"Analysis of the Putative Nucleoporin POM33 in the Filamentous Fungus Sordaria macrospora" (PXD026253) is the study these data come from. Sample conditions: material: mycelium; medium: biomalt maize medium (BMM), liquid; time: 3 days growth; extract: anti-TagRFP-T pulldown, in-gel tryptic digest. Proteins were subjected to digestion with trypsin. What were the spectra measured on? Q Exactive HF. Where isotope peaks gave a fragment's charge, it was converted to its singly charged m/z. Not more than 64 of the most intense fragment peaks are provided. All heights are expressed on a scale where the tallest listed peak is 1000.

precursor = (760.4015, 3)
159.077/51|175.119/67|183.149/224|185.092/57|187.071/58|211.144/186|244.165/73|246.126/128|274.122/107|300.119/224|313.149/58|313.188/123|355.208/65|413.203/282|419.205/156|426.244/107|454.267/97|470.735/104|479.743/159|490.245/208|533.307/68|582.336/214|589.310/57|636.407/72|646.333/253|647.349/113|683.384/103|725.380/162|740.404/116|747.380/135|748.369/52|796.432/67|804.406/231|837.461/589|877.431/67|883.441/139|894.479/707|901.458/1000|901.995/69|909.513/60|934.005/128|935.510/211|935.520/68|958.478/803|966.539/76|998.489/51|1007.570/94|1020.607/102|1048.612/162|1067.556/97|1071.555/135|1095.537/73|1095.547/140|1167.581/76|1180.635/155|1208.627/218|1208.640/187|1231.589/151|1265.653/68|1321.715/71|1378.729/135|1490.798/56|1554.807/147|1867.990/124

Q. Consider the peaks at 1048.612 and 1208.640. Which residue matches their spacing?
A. Observed 160.028, residue mass 160.031, matched to cysteine (C) with carbamidomethylation.

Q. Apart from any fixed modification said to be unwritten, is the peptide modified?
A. Yes, this peptide carries carbamidomethylation on C11 and oxidation on M21.

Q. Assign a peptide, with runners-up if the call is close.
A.
  LPSDPSKPIIC(+57.02)IGPGTGVAPM(+15.99)R | 0.99

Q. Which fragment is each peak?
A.
- 159.077: int GT
- 175.119: y1
- 183.149: a2
- 185.092: int PS
- 211.144: b2
- 246.126: int IC(+57.02)-CO
- 274.122: int IC(+57.02)
- 300.119: int PSD
- 313.149: int GPGT
- 313.188: int PSK
- 355.208: y3-CH4SO
- 413.203: b4
- 419.205: y3
- 426.244: y4-CH4SO
- 470.735: y10-H2O++
- 479.743: y10++
- 490.245: y4
- 582.336: y6-CH4SO
- 589.310: y5
- 636.407: int PSKPII
- 646.333: y6
- 683.384: y7-CH4SO
- 725.380: b7
- 740.404: y8-CH4SO
- 747.380: y7
- 804.406: y8
- 837.461: y9-CH4SO
- 883.441: y9-H2O
- 894.479: y10-CH4SO
- 901.458: y9
- 901.995: y18-CH4SO++
- 934.005: y18++
- 935.520: b9
- 958.478: y10
- 1020.607: a10
- 1048.612: b10
- 1071.555: y11
- 1180.635: a11
- 1208.640: b11
- 1231.589: y12
- 1321.715: b12
- 1378.729: b13
- 1554.807: y15

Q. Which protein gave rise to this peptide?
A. NADPH--cytochrome P450 reductase (cprA, A0A8S9A135), residues 534 to 555.

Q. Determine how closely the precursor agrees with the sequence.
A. That is an error of +0.6 ppm, since the calculated m/z is 760.4011.